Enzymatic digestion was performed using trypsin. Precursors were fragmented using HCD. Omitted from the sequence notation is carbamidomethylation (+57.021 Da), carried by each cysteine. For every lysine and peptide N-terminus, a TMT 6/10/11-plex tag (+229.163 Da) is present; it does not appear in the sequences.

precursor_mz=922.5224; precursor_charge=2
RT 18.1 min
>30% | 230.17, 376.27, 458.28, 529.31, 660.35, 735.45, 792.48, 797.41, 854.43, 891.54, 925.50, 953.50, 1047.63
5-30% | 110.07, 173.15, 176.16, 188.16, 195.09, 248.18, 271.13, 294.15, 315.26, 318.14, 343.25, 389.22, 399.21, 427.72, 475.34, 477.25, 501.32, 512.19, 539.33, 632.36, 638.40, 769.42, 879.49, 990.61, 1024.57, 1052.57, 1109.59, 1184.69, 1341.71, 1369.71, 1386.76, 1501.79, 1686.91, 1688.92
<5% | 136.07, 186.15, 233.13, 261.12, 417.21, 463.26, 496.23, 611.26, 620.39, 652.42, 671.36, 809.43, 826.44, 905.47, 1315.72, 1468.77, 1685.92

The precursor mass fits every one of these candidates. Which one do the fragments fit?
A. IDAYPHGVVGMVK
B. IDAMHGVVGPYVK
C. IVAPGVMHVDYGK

B, namely IDAMHGVVGPYVK. The matched b and y ions number 10 for A, 25 for B and 4 for C.

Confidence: very strong
Interpreted peaks: imm. H = 110.07, imm. Y = 136.07, int(HG) = 195.09, tag ion = 230.17, int(PY-CO) = 233.13, int(PY) = 261.12, int(HGV) = 294.15, a1 = 315.26, int(GPY) = 318.14, b1 = 343.25, y1 = 376.27, int(VGPY) = 417.21, b6^2 = 427.72, b2 = 458.28, y2 = 475.34, b7^2 = 477.25, a3 = 501.32, b3 = 529.31, y3-H2O = 620.39, a4 = 632.36, y3 = 638.40, b4 = 660.35, y4 = 735.45, a5 = 769.42, y5 = 792.48, b5 = 797.41, a6 = 826.44, b6 = 854.43, y6 = 891.54, a7 = 925.50, b7 = 953.50, y7 = 990.61, a8 = 1024.57, y8 = 1047.63, b8 = 1052.57, b9 = 1109.59, y9 = 1184.69, y10 = 1315.72, a11 = 1341.71, b11 = 1369.71, y11 = 1386.76, b12 = 1468.77, y12 = 1501.79